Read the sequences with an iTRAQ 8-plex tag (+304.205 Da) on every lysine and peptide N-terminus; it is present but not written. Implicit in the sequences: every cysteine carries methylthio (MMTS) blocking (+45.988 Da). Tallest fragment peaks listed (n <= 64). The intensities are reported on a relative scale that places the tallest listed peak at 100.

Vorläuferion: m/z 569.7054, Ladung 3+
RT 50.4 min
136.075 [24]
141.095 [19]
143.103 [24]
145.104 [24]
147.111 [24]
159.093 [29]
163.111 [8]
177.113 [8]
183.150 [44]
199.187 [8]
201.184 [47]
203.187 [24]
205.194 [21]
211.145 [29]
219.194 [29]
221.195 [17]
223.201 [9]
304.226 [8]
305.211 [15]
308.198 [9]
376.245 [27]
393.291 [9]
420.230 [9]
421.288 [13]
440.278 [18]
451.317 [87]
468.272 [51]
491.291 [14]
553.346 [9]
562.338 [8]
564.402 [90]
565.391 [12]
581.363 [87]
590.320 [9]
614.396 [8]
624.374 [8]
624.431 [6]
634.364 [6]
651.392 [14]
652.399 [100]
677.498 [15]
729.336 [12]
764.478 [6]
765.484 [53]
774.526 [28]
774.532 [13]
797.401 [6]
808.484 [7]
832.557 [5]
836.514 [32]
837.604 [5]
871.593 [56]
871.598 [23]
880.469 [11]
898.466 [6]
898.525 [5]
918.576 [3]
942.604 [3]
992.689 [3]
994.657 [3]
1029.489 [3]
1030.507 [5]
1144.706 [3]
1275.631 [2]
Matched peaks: 451.317 is y1 +K | 564.402 is y2 +I | 677.498 is y3 +I | 774.532 is y4 +P | 871.593 is y5 +P | 468.272 is b1 +Y | 581.363 is b2 +L | 652.399 is b3 +A | 765.484 is b4 +I | 836.514 is b5 +A | 440.278 is a1 | 183.150 is PI-CO internal | 211.145 is PI internal | 308.198 is PPI internal | 136.075 is imm(Y) | 305.211 is intact tag
Leading candidate: YLAIAPPIIK [99%]
Chemical formula: C69[13C]14H139N17[15N]2O18
Monoisotopic mass: 1706.0956 Da
Explained intensity: 55%
Bond coverage: 9 of 9
Species: Homo sapiens
Order taken from the database: none

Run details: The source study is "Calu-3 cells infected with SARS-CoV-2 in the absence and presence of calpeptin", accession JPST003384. The sample was prepared from Homo sapiens. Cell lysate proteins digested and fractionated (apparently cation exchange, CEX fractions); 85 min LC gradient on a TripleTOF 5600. Sample conditions: strain: Calu-3; material: cells. Enzyme: trypsin. The peptides were measured on TripleTOF 5600.